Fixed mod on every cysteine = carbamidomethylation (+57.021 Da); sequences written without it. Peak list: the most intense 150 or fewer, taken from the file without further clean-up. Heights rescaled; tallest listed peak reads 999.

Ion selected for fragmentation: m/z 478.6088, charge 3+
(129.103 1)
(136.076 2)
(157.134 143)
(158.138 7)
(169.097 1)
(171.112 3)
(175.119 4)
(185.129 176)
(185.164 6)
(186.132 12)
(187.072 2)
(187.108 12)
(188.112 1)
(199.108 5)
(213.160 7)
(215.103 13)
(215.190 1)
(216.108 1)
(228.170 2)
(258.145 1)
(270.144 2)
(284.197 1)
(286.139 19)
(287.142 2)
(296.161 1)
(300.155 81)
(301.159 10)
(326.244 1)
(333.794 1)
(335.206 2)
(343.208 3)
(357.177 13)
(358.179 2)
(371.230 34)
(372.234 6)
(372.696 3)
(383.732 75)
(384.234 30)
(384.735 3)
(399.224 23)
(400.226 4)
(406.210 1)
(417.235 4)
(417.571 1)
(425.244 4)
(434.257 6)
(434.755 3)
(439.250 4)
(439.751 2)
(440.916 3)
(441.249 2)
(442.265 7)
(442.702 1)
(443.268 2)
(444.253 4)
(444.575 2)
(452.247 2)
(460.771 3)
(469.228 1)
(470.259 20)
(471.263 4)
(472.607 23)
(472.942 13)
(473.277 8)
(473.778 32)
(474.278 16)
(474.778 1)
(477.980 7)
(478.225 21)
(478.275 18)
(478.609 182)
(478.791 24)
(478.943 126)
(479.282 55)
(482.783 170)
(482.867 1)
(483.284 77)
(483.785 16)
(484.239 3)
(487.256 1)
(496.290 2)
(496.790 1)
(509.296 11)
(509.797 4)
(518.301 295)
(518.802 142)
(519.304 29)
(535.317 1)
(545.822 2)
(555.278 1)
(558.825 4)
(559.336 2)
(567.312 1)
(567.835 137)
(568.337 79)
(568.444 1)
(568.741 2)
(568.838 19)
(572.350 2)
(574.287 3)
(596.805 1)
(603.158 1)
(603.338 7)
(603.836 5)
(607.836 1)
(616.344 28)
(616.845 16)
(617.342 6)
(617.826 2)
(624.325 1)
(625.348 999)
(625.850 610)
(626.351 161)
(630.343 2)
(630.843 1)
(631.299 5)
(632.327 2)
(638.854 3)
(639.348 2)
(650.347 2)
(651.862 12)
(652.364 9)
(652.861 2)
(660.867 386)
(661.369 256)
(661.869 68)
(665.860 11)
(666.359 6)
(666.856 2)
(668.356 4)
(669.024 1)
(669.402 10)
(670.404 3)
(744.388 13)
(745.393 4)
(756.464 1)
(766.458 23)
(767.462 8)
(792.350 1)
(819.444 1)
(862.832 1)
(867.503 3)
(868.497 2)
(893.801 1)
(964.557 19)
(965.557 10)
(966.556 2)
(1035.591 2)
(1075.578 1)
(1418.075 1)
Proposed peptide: LADVAPTPPKTPAR
Certainty: 99%
Modifications: none | Precursor error: +0.5 ppm | Backbone bonds with an ion: 12 of 13 | Measured neutral mass: 1432.805 Da | Residues the ladder does not order: P12-A13
What each peak is: 625.348 (y_12²⁺), 625.850 (y_12²⁺ isotope), 660.867 (y_13²⁺), 518.301 (y_10²⁺), 661.369 (y_13²⁺ isotope), 478.609 (p³⁺), 185.129 (b_2), 482.783 (y_9²⁺), 626.351 (y_12²⁺ 2nd isotope), 157.134 (a_2), 518.802 (y_10²⁺ isotope), 567.835 (y_11²⁺), 478.943 (p³⁺ isotope), 300.155 (b_3), 568.337 (y_11²⁺ isotope), 483.284 (y_9²⁺ isotope), 383.732 (y_7²⁺), 661.869 (y_13²⁺ 2nd isotope), 479.282 (p³⁺ 2nd isotope), 371.230 (a_4), 473.778 (y_9-H2O²⁺), 384.234 (y_7²⁺ isotope), 519.304 (y_10²⁺ 2nd isotope), 616.344 (y_12-H2O²⁺), 399.224 (b_4), 766.458 (y_7), 472.607 (p-H2O³⁺), 470.259 (b_5), 568.838 (y_11²⁺ 2nd isotope), 964.557 (y_9), 286.139 (internal-ADV), 616.845 (y_12-H2O²⁺ isotope), 474.278 (y_9-H2O²⁺ isotope), 483.785 (y_9²⁺ 2nd isotope), 357.177 (internal-ADVA), 472.942 (p-H2O³⁺ isotope), 215.103 (internal-DV), 186.132 (b_2 isotope), 187.108 (internal-DV-CO), 651.862 (y_13-H2O²⁺), 509.296 (y_10-H2O²⁺), 669.402 (y_6), 301.159 (b_3 isotope), 965.557 (y_9 isotope), 652.364 (y_13-H2O²⁺ isotope), 767.462 (y_7 isotope), 473.277 (p-H2O³⁺ 2nd isotope), 158.138 (a_2 isotope), 442.265 (a_5), 372.234 (a_4 isotope), 617.342 (y_12-H2O²⁺ 2nd isotope), 434.257 (y_8²⁺), 199.108 (internal-PT), 444.253 (y_4), 509.797 (y_10-H2O²⁺ isotope), 558.825 (y_11-H2O²⁺), 175.119 (y_1), 668.356 (b_7), 417.235 (y_12³⁺), 471.263 (b_5 isotope), 400.226 (b_4 isotope), 171.112 (internal-VA), 440.916 (y_13³⁺), 867.503 (y_8), 670.404 (y_6 isotope), 343.208 (y_3), 384.735 (y_7²⁺ 2nd isotope), 434.755 (y_8²⁺ isotope), 652.861 (y_13-H2O²⁺ 2nd isotope), 358.179 (internal-ADVA isotope), 572.350 (y_5), 966.556 (y_9 2nd isotope), 650.347 (b_7-H2O), 441.249 (y_13³⁺ isotope), 287.142 (internal-ADV isotope), 443.268 (a_5 isotope), 335.206 (y_6²⁺), 1035.591 (y_10), 452.247 (b_5-H2O), 187.072 (internal-AD), 270.144 (internal-APT), 474.778 (y_9-H2O²⁺ 2nd isotope), 169.097 (internal-AP), 417.571 (y_12³⁺ isotope), 188.112 (internal-DV-CO isotope), 216.108 (internal-DV isotope), 567.312 (b_6), 296.161 (internal-PTP)

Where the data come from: Recorded for this sample: run type: standard. The fragments were produced by HCD. Source: synthetic peptides.